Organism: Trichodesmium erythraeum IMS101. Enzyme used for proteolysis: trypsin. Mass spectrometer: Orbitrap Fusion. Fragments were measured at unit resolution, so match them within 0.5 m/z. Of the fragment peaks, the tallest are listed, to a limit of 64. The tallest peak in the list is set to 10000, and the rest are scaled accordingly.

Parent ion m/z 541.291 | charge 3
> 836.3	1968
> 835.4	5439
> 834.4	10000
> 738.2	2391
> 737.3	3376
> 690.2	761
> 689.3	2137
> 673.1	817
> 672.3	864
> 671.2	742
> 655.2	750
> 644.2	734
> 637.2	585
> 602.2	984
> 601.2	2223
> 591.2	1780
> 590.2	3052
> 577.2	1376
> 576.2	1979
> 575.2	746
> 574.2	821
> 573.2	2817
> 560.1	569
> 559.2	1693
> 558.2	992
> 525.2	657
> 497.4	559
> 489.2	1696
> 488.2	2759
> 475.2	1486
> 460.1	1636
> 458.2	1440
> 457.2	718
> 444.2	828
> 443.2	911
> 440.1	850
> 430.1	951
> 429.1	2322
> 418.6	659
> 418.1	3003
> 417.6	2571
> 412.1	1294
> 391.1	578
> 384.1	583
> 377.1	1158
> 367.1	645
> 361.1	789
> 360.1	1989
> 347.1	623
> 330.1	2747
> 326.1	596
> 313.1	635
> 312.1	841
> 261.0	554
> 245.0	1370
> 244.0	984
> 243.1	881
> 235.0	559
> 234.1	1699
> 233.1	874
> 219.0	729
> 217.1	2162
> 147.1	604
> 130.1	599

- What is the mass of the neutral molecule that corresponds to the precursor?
  Applying (m/z − 1.00728) × 3 yields 1620.851 Da.

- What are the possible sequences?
  SNQVFLVPFDQLSK - high, 99%

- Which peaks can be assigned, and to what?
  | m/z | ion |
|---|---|
| 834.4 | y7 |
| 835.4 | y7 13C |
| 737.3 | y6 |
| 590.2 | y5 |
| 418.1 | y7++ |
| 573.2 | y5-NH3 |
| 330.1 | b3 |
| 429.1 | b4 |
| 217.1 | y2-NH3 |
| 689.3 | b6 |
| 576.2 | b5 |
| 234.1 | y2 |
| 559.2 | b5-NH3 |
| 475.2 | y4 |
| 458.2 | y4-NH3 or y8-H2O++ |
| 412.1 | b4-NH3 |
| 558.2 | b5-H2O |
| 443.2 | b8++ |
| 672.3 | b6-NH3 |
| 690.2 | b6 13C |
| 671.2 | b6-H2O |
| 457.2 | y4-H2O |
| 347.1 | y3 |
| 147.1 | y1 |
| 560.1 | b5-NH3 13C |

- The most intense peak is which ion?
  That peak, m/z 834.4, is y7: the last 7 residues (PFDQLSK), charge 1+.

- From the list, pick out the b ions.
  b3, b4, b5, b6 and b8.

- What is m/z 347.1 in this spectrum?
  At m/z 347.1: y3, corresponding to the last 3 residues (LSK), charge 1+.